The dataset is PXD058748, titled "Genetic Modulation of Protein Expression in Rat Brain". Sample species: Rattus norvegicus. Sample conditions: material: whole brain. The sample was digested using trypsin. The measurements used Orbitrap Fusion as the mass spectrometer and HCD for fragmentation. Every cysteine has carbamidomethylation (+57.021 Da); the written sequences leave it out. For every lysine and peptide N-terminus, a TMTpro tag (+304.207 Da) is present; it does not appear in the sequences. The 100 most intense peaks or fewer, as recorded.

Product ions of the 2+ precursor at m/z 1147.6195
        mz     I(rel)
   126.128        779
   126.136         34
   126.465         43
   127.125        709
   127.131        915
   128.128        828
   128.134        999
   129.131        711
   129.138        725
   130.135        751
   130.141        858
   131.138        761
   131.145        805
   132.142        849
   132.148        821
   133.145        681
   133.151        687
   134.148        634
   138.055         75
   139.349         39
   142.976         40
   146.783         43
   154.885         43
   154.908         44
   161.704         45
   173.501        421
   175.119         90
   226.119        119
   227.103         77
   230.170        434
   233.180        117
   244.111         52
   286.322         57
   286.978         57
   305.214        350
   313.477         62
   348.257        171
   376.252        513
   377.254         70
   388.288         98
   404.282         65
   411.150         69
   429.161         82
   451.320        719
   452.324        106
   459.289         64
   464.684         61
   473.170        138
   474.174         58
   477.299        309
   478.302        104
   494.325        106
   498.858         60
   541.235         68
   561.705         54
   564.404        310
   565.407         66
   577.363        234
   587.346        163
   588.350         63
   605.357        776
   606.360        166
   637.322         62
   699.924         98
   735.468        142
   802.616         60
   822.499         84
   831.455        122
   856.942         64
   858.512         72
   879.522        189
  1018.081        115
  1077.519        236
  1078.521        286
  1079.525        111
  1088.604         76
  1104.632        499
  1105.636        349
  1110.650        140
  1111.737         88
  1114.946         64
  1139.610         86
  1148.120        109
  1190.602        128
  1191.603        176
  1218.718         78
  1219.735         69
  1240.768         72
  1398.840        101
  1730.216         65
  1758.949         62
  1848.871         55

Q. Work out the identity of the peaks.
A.
| m/z | ion |
|---|---|
| 126.128 | reporter |
| 126.136 | reporter |
| 127.125 | reporter |
| 127.131 | reporter |
| 128.128 | reporter |
| 128.134 | reporter |
| 129.131 | reporter |
| 129.138 | reporter |
| 130.135 | reporter |
| 130.141 | reporter |
| 131.138 | reporter |
| 131.145 | reporter |
| 132.142 | reporter |
| 132.148 | reporter |
| 133.145 | reporter |
| 133.151 | reporter |
| 134.148 | reporter |
| 226.119 | internal-QP |
| 227.103 | internal-PE |
| 305.214 | whole tag |
| 348.257 | a1 |
| 376.252 | b1 |
| 377.254 | b1 13C |
| 451.320 | y1 |
| 452.324 | y1 13C |
| 459.289 | b2-H2O |
| 473.170 | internal-PEMD |
| 474.174 | internal-PEMD 13C |
| 477.299 | b2 |
| 478.302 | b2 13C |
| 541.235 | internal-PQGSGN |
| 564.404 | y2 |
| 565.407 | y2 13C |
| 577.363 | a3 |
| 587.346 | b3-H2O |
| 588.350 | b3-H2O 13C |
| 605.357 | b3 |
| 606.360 | b3 13C |
| 735.468 | y4 |
| 822.499 | y5 |
| 831.455 | b5 |
| 879.522 | y6 |
| 1077.519 | b7 |
| 1078.521 | b7 13C |
| 1079.525 | b7 13C2 |
| 1104.632 | y8 |
| 1105.636 | y8 13C |
| 1190.602 | b8 |
| 1191.603 | b8 13C |

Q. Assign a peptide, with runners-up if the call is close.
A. {"ATQPEMDLPQGSGNLK": "confident, 99%"}

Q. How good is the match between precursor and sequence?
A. Since the calculated m/z is 1147.6189, the error works out to +0.5 ppm.

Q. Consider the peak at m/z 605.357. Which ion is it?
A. Assignment for m/z 605.357: b3, i.e. the first 3 residues (ATQ), charge 1+.

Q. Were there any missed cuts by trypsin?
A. Count: 0.